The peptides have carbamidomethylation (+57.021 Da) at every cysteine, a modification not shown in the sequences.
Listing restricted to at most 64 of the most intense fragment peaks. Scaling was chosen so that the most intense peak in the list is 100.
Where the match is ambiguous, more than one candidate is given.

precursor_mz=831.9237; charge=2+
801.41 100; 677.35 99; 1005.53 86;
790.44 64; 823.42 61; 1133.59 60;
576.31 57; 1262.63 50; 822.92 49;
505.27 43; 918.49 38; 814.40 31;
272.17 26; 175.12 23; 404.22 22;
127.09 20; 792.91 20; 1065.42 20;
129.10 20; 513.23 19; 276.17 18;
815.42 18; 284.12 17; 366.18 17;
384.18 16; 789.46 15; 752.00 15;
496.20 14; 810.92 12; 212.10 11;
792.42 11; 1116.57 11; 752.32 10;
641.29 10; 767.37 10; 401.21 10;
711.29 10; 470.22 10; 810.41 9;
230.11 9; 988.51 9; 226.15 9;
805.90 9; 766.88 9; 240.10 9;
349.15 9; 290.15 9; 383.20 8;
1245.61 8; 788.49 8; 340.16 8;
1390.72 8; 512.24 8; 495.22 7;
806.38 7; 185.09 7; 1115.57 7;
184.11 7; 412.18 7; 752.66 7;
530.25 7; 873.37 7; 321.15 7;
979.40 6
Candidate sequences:
- [Carbamyl]-QTKEQSQLTATQTR (likely)
- QTK[Carbamyl]EQSQLTATQTR (unlikely)
The site of the modification is ambiguous.
Protein: Pre-mRNA-processing-splicing factor 8 (PRPF8, Q6P2Q9); Organism: Homo sapiens; Measured neutral mass: 1661.833 Da
Identified fragments, taking the likeliest candidate: 175.12 -> y1; 276.17 -> y2; 404.22 -> y3; 505.27 -> y4; 576.31 -> y5; 677.35 -> y6; 790.44 -> y7; 918.49 -> y8; 1005.53 -> y9; 1133.59 -> y10; 1262.63 -> y11; 1390.72 -> y12; 401.21 -> b3; 530.25 -> b4; 988.51 -> y9-NH3; 1115.57 -> y10-H2O; 1116.57 -> y10-NH3; 1245.61 -> y11-NH3; 383.20 -> b3-H2O; 384.18 -> b3-NH3; 512.24 -> b4-H2O; 513.23 -> b4-NH3; 641.29 -> b5-NH3; 822.92 -> p-H2O(2+); 212.10 -> int TQ-H2O; 230.11 -> int TQ; 823.42 -> p-H2O(2+) M+1

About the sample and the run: The sample originates from Homo sapiens. Conditions of this sample: strain: LoVo. The protein sample was treated with trypsin for digestion. Fragmented using HCD.